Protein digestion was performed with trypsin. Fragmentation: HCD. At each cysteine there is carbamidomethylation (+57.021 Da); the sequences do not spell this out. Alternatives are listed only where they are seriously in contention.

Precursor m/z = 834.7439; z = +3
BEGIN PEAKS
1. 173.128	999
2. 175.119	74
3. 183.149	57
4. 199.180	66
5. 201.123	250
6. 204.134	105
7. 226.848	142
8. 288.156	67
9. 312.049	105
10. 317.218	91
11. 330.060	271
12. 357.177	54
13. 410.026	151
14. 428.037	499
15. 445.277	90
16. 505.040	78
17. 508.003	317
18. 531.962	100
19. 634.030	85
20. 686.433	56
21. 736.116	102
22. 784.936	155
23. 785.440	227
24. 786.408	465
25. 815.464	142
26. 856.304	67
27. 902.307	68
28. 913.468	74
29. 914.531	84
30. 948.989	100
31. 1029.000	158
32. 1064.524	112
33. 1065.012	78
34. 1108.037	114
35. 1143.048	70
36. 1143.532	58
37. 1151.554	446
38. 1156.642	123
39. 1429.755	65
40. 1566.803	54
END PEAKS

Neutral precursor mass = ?
It comes to 2501.210 Da, via (m/z − 1.00728) × 3.

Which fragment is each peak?
y_2 +GK = 204.134; y_3 +L = 317.218; y_4 +Q = 445.277; y_7 +EQI = 815.464; y_8 +V = 914.531; y_11 +GNA = 1156.642; y_13 +CI = 1429.755; y_14 +H = 1566.803; y_17^2 +TSA = 913.468; y_18^2 +A = 948.989; y_19^2 +C = 1029.000; y_20^2 +A = 1064.524; y_21^2 +S = 1108.037; y_22^2 +S = 1151.554; b_2 +SI = 201.123; b_3 +S = 288.156; y_22-NH3^2 = 1143.048; b_4-H2O = 357.177; a_2 = 173.128

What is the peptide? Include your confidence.
- SISSACATSAHCIGNAVEQIQLGK	secure

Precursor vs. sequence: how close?
Calculated m/z 834.7407 implies an error of +3.8 ppm.

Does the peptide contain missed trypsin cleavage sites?
No missed sites.